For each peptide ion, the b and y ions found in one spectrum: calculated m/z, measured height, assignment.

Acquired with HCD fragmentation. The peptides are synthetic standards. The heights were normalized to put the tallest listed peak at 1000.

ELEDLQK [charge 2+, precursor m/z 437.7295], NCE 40
• 147.113/1000 [y1+]
• 243.134/195 [b2+]
• 275.171/593 [y2+]
• 388.255/543 [y3+]
• 503.282/504 [y4+]
• 632.325/442 [y5+]
• 745.409/31 [y6+]

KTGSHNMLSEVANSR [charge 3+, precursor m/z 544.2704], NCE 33
• 175.119/48 [y1+]
• 224.119/9 [y4++]
• 230.150/13 [b2+]
• 256.135/43 [b5++]
• 262.151/41 [y2+]
• 273.653/16 [y5++]
• 313.156/628 [b6++]
• 374.203/6 [b4+]
• 376.194/144 [y3+]
• 378.677/411 [b7++]
• 381.691/11 [y7++]
• 435.219/171 [b8++]
• 438.233/8 [y8++]
• 447.231/523 [y4+]
• 478.735/91 [b9++]
• 511.262/105 [b5+]
• 543.256/118 [b10++]
• 546.299/449 [y5+]
• 592.790/32 [b11++]
• 625.305/112 [b6+]
• 629.304/55 [y11++]
• 672.820/9 [y12++]
• 675.342/296 [y6+]
• 701.331/49 [y13++]
• 751.854/162 [y14++]
• 756.346/144 [b7+]
• 762.374/1000 [y7+]
• 869.430/52 [b8+]
• 875.458/286 [y8+]
• 956.462/23 [b9+]
• 1006.499/69 [y9+]
• 1085.504/41 [b10+]
• 1120.542/49 [y10+]

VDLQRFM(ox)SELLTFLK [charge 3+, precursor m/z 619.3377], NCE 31
• 147.113/162 [y1+]
• 215.103/336 [b2+]
• 260.197/95 [y2+]
• 407.265/34 [y3+]
• 508.313/142 [y4+]
• 612.346/50 [b5+]
• 621.397/106 [y5+]
• 700.884/181 [y11++]
• 734.481/150 [y6+]
• 764.913/406 [y12++]
• 821.455/791 [y13++]
• 878.969/1000 [y14++]
• 950.556/101 [y8+]
• 1122.525/30 [b9+]

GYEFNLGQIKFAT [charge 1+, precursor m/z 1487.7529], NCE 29
• 221.092/60 [b2+]
• 350.135/122 [b3+]
• 466.266/343 [y4+]
• 497.203/43 [b4+]
• 579.350/212 [y5+]
• 611.246/124 [b5+]
• 707.409/58 [y6+]
• 724.330/457 [b6+]
• 764.430/324 [y7+]
• 781.352/144 [b7+]
• 877.514/167 [y8+]
• 909.410/432 [b8+]
• 991.557/148 [y9+]
• 1022.494/576 [b9+]
• 1138.625/164 [y10+]
• 1150.589/136 [b10+]
• 1267.668/60 [y11+]
• 1297.658/1000 [b11+]
• 1368.695/878 [b12+]

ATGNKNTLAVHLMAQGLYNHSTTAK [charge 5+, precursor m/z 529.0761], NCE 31
• 147.113/1000 [y1+]
• 173.092/766 [b2+]
• 218.150/249 [y2+]
• 230.114/94 [b3+]
• 319.198/78 [y3+]
• 322.672/167 [y6++]
• 379.693/175 [y7++]
• 420.245/240 [y4+]
• 461.225/492 [y8++]
• 472.251/77 [b5+]
• 507.277/853 [y5+]
• 517.767/126 [y9++]
• 546.278/548 [y10++]
• 554.299/215 [b11++]
• 557.947/815 [y15+++]
• 574.310/93 [b17+++]
• 586.294/225 [b6+]
• 590.970/88 [y16+++]
• 610.307/413 [y11++]
• 614.649/549 [y17+++]
• 644.336/745 [y6+]
• 645.826/625 [y12++]
• 652.344/267 [y18+++]
• 676.361/176 [b13++]
• 687.342/637 [b7+]
• 711.346/711 [y13++]
• 724.041/176 [y20+++]
• 758.379/646 [y7+]
• 767.888/387 [y14++]
• 800.426/160 [b8+]
• 836.417/359 [y15++]
• 921.442/660 [y8+]
• 921.470/660 [y17++]
• 970.532/92 [b10+]
• 1091.548/238 [y10+]